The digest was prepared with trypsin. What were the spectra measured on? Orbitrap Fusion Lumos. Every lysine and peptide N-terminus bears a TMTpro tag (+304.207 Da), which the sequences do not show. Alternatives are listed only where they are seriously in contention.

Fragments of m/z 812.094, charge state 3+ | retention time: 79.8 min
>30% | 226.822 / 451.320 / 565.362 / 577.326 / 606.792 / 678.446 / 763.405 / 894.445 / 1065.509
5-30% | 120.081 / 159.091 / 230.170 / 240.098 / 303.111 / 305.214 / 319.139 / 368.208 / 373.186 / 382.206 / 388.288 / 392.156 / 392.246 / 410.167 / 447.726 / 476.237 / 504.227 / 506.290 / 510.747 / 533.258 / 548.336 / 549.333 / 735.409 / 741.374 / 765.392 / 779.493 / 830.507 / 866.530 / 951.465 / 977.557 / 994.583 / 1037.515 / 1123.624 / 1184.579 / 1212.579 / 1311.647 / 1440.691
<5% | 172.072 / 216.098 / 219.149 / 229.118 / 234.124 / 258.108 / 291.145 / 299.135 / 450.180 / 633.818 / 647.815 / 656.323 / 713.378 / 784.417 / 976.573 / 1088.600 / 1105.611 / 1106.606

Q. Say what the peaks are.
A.
451.320	y1
565.362	y2
678.446	y3
779.493	y4
866.530	y5
994.583	y6
1123.624	y7
392.246	b1
506.290	b3
577.326	b4
763.405	b5
894.445	b6
951.465	b7
1065.509	b8
1212.579	b9
1311.647	b10
1440.691	b11
548.336	y2-NH3
976.573	y6-H2O
977.557	y6-NH3
1105.611	y7-H2O
1106.606	y7-NH3
549.333	a4
735.409	a5
1037.515	a8
1184.579	a9
172.072	GN internal
216.098	QS internal
229.118	VE internal
240.098	EQ-H2O internal
258.108	EQ internal
303.111	MGN internal
319.139	GNF internal
450.180	MGNF internal
120.081	imm. F
159.091	imm. W
305.214	cleaved tag

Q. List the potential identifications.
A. SGGAWMGNFVEQSTLNK
Match probability: 99%